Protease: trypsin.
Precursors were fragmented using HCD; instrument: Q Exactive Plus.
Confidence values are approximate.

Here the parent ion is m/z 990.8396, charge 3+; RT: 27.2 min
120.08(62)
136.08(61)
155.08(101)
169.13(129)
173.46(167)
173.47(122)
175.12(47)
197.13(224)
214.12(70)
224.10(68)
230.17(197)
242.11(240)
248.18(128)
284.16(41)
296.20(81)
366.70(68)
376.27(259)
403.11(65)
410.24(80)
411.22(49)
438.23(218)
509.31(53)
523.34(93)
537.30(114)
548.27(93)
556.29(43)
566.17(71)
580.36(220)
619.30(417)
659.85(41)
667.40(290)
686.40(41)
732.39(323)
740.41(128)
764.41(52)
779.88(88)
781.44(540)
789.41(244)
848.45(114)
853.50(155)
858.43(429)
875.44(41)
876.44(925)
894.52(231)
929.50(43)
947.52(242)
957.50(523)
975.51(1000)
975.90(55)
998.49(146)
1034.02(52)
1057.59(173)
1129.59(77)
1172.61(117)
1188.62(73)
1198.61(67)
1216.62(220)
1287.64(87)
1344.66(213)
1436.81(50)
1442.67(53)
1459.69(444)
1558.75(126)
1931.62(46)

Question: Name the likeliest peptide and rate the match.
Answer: [+229.1629]-AC[+57.0215]SAIGSVPGSPVVN[+0.9840]GDDYINSGFK[+229.1629] - probable, 90%

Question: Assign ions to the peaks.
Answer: 376.27: y1 | 523.34: y2 | 580.36: y3 | 667.40: y4 | 781.44: y5 | 894.52: y6 | 1057.59: y7 | 1172.61: y8 | 1287.64: y9 | 1344.66: y10 | 1459.69: y11 | 1558.75: y12 | 779.88: y12^2 | 998.49: y17^2 | 548.27: b3 | 619.30: b4 | 732.39: b5 | 789.41: b6 | 876.44: b7 | 975.51: b8 | 1129.59: b10 | 1216.62: b11 | 764.41: y5-NH3 | 1442.67: y11-NH3 | 858.43: b7-H2O | 957.50: b8-H2O | 1198.61: b11-H2O | 848.45: a7 | 947.52: a8 | 1188.62: a11 | 155.08: internal PG | 169.13: internal VP-CO | 197.13: internal VP | 224.10: internal PGS-H2O | 242.11: internal PGS | 284.16: internal SVP | 296.20: internal PVV | 403.11: internal N[+0.9840]GDD | 411.22: internal PVVN[+0.9840] | 438.23: internal PGSPV | 537.30: internal PGSPVV | 120.08: immonium F | 136.08: immonium Y | 230.17: whole tag

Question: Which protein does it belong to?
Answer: Putative ATP-binding cassette (ABC) transporter protein (CTHT_0046530, G0S9N5, Chaetomium thermophilum), residues 780 to 804.

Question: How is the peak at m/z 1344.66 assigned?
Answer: m/z 1344.66 is labelled y10, which refers to the last 10 residues (GDDYINSGFK), charge 1+.

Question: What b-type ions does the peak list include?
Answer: b3, b4, b5, b6, b7, b8, b10 and b11.